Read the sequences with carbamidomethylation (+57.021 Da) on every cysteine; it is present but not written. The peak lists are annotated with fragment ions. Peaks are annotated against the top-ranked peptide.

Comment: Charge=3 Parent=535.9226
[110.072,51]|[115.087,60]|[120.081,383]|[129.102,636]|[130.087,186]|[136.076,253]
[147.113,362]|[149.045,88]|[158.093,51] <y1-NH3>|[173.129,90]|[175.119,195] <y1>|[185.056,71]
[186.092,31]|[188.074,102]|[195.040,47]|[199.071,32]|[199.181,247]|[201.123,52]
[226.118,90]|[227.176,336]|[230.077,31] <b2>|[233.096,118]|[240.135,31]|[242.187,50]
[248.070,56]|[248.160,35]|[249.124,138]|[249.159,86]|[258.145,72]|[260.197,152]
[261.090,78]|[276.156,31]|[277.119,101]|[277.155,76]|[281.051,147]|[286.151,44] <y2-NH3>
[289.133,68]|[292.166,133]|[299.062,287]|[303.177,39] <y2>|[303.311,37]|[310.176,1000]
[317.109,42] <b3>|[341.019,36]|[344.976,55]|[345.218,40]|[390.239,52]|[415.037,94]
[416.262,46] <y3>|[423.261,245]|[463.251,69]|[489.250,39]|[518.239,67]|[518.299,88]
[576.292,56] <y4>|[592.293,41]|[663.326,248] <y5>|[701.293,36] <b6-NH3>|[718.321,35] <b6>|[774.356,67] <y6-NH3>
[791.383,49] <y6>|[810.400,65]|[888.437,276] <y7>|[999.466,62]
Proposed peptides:
1. DNSCKIPQSCIQR (prob. 0.99)
PTMs: only the fixed ones | Elemental formula: C63H108N22O23S2 | Monoisotopic mass: 1604.7399 Da | Precursor mass error: +3.8 ppm | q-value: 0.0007 | Protein's organism: Mus musculus

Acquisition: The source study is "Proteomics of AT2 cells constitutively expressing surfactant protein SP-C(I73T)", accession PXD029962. organism=Mus musculus. The sample: strain: C57BL/6J; material: isolated lung alveolar type 2 cells; genotype: wild type (WT/CreERT). Proteolytic enzyme: trypsin. The measurements used Q Exactive HF as the mass spectrometer and HCD for fragmentation.